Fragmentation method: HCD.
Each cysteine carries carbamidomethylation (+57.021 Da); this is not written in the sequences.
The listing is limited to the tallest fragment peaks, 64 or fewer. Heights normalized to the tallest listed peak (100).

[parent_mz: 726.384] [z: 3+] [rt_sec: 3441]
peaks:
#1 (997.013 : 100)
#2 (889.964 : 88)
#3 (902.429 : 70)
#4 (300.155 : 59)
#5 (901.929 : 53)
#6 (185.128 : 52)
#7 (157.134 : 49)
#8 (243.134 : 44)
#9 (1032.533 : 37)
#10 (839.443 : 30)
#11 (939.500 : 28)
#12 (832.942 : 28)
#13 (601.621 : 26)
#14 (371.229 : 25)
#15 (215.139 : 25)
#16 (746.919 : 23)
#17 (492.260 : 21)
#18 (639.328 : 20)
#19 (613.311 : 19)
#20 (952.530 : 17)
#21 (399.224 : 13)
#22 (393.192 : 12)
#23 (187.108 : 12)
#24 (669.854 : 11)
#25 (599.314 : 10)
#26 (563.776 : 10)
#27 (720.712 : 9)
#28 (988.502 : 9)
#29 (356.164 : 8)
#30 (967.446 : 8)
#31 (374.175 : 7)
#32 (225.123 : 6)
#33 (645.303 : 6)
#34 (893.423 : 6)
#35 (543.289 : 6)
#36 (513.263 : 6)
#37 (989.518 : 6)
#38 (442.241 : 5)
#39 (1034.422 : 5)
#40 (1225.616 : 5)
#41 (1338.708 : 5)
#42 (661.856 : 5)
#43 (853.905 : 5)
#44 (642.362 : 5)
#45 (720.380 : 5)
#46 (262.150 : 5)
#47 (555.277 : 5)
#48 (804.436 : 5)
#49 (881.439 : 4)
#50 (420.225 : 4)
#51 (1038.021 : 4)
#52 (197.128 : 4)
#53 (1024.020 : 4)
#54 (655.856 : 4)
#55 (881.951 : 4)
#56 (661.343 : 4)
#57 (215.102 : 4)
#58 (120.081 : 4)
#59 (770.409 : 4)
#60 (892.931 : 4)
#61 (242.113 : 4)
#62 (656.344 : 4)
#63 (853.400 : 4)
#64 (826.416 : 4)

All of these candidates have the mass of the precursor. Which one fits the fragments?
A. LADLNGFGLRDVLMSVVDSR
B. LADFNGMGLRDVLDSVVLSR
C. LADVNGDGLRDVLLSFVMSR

(C)
For the b and y ions, the match counts are 6 for A, 6 for B and 23 for C.

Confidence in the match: almost certain, 99%
Ions assigned: 120.081: immonium F, 157.134: a2, 185.128: b2, 187.108: DV-CO internal, 215.102: DV internal, 262.150: y2, 300.155: b3, 371.229: a4, 393.192: y3, 399.224: b4, 420.225: y7²⁺, 442.241: DGLR internal, 492.260: y4, 513.263: b5, 563.776: b11²⁺, 613.311: b12²⁺, 639.328: y5, 661.343: b13-NH3²⁺, 669.854: b13²⁺, 720.380: precursor-H2O³⁺, 720.712: precursor-NH3³⁺, 746.919: y13²⁺, 804.436: y14²⁺, 832.942: y15²⁺, 839.443: y7, 889.964: y16²⁺, 939.500: y17²⁺, 952.530: y8, 988.502: y18-NH3²⁺, 997.013: y18²⁺, 1024.020: y19-NH3²⁺, 1032.533: y19²⁺, 1225.616: b12, 1338.708: b13